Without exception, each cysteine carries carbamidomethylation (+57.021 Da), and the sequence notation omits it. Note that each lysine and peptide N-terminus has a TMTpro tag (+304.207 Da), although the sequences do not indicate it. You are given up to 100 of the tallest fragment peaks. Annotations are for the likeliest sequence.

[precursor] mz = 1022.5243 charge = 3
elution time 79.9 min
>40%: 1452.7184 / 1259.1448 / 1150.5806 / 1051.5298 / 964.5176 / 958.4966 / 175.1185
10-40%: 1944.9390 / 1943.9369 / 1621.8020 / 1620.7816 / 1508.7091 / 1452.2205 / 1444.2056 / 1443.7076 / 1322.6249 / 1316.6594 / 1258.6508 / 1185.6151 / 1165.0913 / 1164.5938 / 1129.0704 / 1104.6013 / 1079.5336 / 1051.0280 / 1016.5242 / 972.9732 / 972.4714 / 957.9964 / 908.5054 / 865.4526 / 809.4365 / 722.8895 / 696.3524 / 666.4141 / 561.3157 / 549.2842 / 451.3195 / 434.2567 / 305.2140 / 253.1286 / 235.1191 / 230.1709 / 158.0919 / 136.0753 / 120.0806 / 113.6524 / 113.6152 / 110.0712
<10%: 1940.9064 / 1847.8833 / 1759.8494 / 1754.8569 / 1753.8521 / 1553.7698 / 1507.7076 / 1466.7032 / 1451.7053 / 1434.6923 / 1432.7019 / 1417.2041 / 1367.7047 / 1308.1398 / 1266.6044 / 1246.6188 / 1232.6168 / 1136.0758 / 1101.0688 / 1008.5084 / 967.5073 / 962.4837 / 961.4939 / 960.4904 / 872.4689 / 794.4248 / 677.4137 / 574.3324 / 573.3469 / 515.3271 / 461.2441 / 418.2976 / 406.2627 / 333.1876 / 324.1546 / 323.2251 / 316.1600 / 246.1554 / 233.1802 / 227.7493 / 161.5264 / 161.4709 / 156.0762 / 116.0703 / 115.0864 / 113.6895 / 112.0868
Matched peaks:
1259.1448: y_24^2+
964.5176: y_9
1150.5806: y_11
175.1185: y_1
1051.5298: b_17^2+
958.4966: b_15^2+
1944.9390: y_19
549.2842: b_2
1316.6594: y_25^2+
809.4365: b_4
972.9732: y_19^2+
1051.0280: y_20^2+
561.3157: b_7^2+
136.0753: Imm-Y
1165.0913: b_20^2+
1079.5336: y_10
696.3524: b_3
908.5054: b_5
865.4526: y_8
434.2567: b_1
1129.0704: y_22^2+
1621.8020: y_16
120.0806: Imm-F
1104.6013: b_7-NH3
158.0919: y_1-NH3
305.2140: intact tag
1322.6249: y_13
1508.7091: y_15
1016.5242: precursor-H2O^3+
722.8895: b_10^2+
1185.6151: y_23^2+
324.1546: internal PPE
112.0868: Imm-R-NH3
333.1876: y_3
1101.0688: b_18^2+
794.4248: y_7
461.2441: y_4
406.2627: a_1
1246.6188: b_21^2+
1308.1398: y_25-NH3^2+
574.3324: y_5
872.4689: b_13^2+
316.1600: y_3-NH3
1847.8833: y_18
246.1554: y_2
Peptide matches:
1. EDFLVGRPPELGQ[Deamidated]GDADVAGYLQSAR (confidence 95%)
Molecular formula: C128[13C]7H210N34[15N]2O45
Calculated monoisotopic mass: 3064.5426 Da
Precursor mass error: +2.8 ppm
Explained intensity: 62%
Cleavages seen: 22 of 25
Observed mass: 3064.551 Da

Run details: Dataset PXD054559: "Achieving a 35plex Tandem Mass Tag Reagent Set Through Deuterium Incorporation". The sample was taken from Homo sapiens. Digested with trypsin. Fragmentation mode: HCD.